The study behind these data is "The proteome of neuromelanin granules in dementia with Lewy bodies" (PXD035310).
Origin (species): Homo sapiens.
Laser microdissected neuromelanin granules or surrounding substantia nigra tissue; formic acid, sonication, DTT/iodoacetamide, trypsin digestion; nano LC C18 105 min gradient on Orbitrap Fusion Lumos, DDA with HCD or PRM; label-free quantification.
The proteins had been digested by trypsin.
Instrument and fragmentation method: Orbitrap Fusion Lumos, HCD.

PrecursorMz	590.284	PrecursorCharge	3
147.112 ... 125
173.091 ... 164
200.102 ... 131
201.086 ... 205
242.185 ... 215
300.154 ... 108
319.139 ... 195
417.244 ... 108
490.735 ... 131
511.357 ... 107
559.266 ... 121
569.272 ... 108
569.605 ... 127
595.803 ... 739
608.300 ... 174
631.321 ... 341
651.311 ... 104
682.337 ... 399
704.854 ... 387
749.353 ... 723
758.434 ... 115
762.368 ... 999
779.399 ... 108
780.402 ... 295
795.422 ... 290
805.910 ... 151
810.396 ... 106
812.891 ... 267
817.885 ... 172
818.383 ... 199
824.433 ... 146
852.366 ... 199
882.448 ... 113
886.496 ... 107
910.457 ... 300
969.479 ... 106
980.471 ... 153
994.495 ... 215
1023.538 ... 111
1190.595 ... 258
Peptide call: [Carbamidomethyl]-STDFAPIKEDFGQEK
Est. probability: 0.75
Competing matches: something unlisted (0.25)
Observed mass: 1767.830 Da
Labelled peaks: y1 = 147.112; y5 = 608.300; y7 = 852.366; y8 = 980.471; y8++ = 490.735; y10 = 1190.595; y10++ = 595.803; y11++ = 631.321; y12++ = 704.854; y13++ = 762.368; y14++ = 812.891; internal-IK = 242.185